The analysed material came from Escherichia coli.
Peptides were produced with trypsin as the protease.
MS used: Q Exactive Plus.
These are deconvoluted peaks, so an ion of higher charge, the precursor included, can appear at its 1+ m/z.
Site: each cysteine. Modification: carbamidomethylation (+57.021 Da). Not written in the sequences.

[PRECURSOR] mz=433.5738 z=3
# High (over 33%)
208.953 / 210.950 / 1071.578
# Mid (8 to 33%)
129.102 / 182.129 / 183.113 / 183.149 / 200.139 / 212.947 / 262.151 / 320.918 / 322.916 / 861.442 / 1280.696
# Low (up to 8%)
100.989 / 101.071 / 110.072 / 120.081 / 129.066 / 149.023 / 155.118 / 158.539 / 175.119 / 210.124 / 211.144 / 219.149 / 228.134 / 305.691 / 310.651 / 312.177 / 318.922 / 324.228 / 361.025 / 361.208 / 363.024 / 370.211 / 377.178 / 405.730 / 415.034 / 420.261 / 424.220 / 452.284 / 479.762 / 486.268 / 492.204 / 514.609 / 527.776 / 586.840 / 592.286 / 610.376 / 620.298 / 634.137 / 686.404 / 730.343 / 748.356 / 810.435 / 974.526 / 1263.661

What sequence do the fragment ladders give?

Neutral mass 1297.700 Da (precursor m/z 433.5738, 3+).

y ladder as read from the C-terminus, with water plus a proton (19.018) as the base:
y1 175.119: +156.101 = R
y2 262.151: +87.032 = S
y3 377.178: +115.027 = D
y4 492.204: +115.026 = D
y5 620.298: +128.094 = K
y6 748.356: +128.058 = Q
y7 861.442: +113.086 = L/I
y8 974.526: +113.084 = L/I
y9 1071.578: +97.052 = P
From the final y ion to the whole peptide (MH+): 227.13 = possibly A + R, or L/I + N, or Q + V

Sequence with mass gaps: <gap 227.13>PLLQKDDSR. I and L are not distinguished.

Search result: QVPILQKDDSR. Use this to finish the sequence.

227.13 Da is QV, whose residues add up to 227.127.
Its calculated mass is 1297.699 Da, and the precursor gives 1297.700.

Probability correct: 99%
Interpreted peaks:
ion	m/z
a1	101.071
y1	175.119
a2	200.139
b2-H2O	210.124
b2	228.134
y2	262.151
y5(2+)	310.651
internal PIL	324.228
y3	377.178
b4-H2O	420.261
internal PILQ	452.284
y4	492.204
y9-NH3(2+)	527.776
y5	620.298
y6-H2O	730.343
y6	748.356
y7	861.442
y8	974.526
y9	1071.578